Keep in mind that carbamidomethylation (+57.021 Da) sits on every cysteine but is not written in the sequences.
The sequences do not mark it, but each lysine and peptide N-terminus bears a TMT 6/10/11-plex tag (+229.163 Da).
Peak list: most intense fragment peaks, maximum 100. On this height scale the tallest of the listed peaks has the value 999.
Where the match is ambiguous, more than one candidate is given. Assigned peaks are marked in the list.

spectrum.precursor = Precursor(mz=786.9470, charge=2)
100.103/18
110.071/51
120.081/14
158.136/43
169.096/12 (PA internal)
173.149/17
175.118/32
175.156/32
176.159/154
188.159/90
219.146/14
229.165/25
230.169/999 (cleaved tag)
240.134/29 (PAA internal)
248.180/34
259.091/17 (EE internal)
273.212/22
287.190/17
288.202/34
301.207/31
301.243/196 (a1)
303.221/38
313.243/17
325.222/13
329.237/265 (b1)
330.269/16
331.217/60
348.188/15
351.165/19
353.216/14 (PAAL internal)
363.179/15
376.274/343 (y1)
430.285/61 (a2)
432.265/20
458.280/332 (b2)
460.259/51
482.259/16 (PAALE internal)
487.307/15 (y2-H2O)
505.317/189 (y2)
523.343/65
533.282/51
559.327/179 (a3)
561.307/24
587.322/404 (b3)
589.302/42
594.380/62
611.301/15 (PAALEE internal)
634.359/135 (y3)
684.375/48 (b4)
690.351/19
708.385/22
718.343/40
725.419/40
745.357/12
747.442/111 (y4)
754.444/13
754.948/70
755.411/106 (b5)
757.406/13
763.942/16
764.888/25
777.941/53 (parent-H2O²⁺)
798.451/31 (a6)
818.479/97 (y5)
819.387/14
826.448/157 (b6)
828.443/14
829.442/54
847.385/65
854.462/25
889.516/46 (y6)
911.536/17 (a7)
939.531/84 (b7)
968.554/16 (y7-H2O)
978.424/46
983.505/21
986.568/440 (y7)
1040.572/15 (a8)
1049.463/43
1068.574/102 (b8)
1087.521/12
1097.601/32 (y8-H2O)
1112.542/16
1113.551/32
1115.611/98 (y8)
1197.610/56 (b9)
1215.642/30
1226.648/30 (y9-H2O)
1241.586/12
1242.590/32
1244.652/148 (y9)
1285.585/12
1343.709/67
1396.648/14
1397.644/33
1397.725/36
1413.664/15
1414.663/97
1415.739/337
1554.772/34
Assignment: VEEPAALEEK
Probability correct: 99%
Modifications: only the fixed ones
Calculated mass: 1571.8812 Da
Error: -1.1 ppm
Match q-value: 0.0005
Measured neutral mass: 1571.879 Da
Order not shown by the fragments: none

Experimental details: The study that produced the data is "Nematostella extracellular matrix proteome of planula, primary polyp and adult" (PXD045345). Origin (species): Nematostella vectensis. Conditions of this sample: material: decellularized mesoglea (extracellular matrix). The sample was digested using trypsin. Mass spectrometer used: Q Exactive.